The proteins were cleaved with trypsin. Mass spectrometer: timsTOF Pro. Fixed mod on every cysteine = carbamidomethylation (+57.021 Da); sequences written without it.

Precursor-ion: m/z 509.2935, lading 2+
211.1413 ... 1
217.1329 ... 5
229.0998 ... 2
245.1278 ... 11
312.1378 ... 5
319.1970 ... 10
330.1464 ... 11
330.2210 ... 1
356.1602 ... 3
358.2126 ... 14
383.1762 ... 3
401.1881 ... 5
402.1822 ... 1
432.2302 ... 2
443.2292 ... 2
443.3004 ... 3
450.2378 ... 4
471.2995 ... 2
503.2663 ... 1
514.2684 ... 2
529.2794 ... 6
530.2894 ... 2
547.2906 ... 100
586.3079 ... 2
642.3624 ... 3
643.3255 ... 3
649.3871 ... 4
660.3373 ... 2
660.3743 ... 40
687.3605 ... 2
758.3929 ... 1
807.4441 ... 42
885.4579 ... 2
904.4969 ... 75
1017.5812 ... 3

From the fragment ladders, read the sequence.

The neutral mass of the precursor (m/z 509.2935, 2+) is 1016.572 Da.

In the y series, reading runs from the C-terminus and begins at water plus a proton (19.018):
y? 319.1970: +300.1792 = a gap of unknown composition
y? 450.2378: +131.0408 = M
y? 547.2906: +97.0528 = P
y? 660.3743: +113.0837 = L/I
y? 807.4441: +147.0698 = F
y? 904.4969: +97.0528 = P
MH+ - last y ion: 113.08 = L/I

b ladder (N-terminus first), start = proton (1.007):
b2 211.1413: +210.1340 = possibly L/I + P
b3 358.2126: +147.0713 = F
b4 471.2995: +113.0869 = L/I

Result: LPFLPM{300.1792}, incomplete where a mass is shown. Read L as L or I.

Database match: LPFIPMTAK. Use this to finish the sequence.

300.1792 = TAK (calculated 300.180)
Total: 1016.573 Da calculated, 1016.572 Da from the precursor.

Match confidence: 99%
Peak identities: [(319.20, "y3"), (450.24, "y4"), (547.29, "y5"), (660.37, "y6"), (807.44, "y7"), (904.50, "y8"), (211.14, "b2"), (358.21, "b3"), (471.30, "b4"), (432.23, "y4-H2O"), (529.28, "y5-H2O"), (642.36, "y6-H2O"), (330.22, "a3"), (443.30, "a4"), (1017.58, "precursor"), (217.13, "int. PF-CO"), (229.10, "int. PM"), (245.13, "int. PF"), (312.14, "int. PMT-H2O"), (330.15, "int. PMT"), (401.19, "int. PMTA"), (443.23, "int. IPMT"), (586.31, "int. PFIPM")]